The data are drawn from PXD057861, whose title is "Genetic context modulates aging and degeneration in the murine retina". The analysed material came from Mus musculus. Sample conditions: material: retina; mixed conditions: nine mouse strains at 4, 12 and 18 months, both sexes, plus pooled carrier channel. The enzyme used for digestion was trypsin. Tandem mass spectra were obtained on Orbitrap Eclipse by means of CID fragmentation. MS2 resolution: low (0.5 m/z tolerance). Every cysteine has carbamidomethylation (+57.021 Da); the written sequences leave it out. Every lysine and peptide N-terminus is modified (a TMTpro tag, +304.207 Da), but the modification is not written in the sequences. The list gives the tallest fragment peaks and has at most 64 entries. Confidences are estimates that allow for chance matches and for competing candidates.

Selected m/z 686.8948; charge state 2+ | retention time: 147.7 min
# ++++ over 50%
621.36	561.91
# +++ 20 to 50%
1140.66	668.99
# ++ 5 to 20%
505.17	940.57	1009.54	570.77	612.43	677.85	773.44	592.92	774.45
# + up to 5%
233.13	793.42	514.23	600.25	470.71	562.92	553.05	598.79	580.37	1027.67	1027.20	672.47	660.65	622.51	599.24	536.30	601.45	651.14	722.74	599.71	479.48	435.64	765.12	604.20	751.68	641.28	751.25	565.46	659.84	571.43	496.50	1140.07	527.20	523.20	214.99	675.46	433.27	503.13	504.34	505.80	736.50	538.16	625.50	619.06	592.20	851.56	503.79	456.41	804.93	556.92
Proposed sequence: GIFNGFSITL
Conf.: 0.99
Competing matches: none found
PTMs: only the fixed ones; Precursor mass error: +2.0 ppm; Bond coverage: 4 of 9; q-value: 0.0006; From protein: Solute carrier family 25 member 3 (Slc25a3, Q8VEM8); Order not shown by the fragments: G1-G5, T9-L10
Labelled peaks:
ion	m/z
y2+ +TL	233.13
y5+ +FSI	580.37
b5+	793.42
b6+ +F	940.57
b7+ +S	1027.67
b8+ +I	1140.66
b7-H2O+	1009.54
precursor-H2O++	677.85